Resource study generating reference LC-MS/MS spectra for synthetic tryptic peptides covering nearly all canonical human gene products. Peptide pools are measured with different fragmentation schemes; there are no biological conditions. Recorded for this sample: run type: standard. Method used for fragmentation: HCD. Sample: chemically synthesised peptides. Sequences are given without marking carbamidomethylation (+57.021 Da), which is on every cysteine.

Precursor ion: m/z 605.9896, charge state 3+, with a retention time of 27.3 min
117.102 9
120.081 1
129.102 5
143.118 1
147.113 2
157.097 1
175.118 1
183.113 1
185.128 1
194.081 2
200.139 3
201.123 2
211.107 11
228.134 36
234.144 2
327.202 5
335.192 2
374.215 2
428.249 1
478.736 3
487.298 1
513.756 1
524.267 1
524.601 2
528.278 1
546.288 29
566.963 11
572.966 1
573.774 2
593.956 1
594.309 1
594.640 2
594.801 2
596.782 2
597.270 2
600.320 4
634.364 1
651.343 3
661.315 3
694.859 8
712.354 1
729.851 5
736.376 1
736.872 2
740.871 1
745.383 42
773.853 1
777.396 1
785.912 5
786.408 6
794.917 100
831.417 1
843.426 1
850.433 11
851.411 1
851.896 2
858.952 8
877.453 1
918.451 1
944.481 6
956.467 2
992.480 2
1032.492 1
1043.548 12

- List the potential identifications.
  VQVTSLRNSGLDPNTSK, probability 0.99

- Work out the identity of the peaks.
  794.917 y15(2+), 745.383 y14(2+), 228.134 b2, 546.288 y5, 850.433 y16-NH3(2+), 211.107 b2-NH3, 858.952 y16(2+), 694.859 y13(2+), 786.408 y15-NH3(2+), 785.912 y15-H2O(2+), 129.102 y1-H2O, 327.202 b3, 661.315 y6, 651.343 y12(2+), 200.139 a2, 147.113 y1, 594.801 y11(2+), 234.144 y2, 335.192 y3, 736.872 y14-NH3(2+), 201.123 internal VT, 831.417 y8, 918.451 y9, 528.278 y5-H2O, 572.966 y16(3+), 736.376 y14-H2O(2+), 428.249 b4, 1032.492 y10, 183.113 internal VT-H2O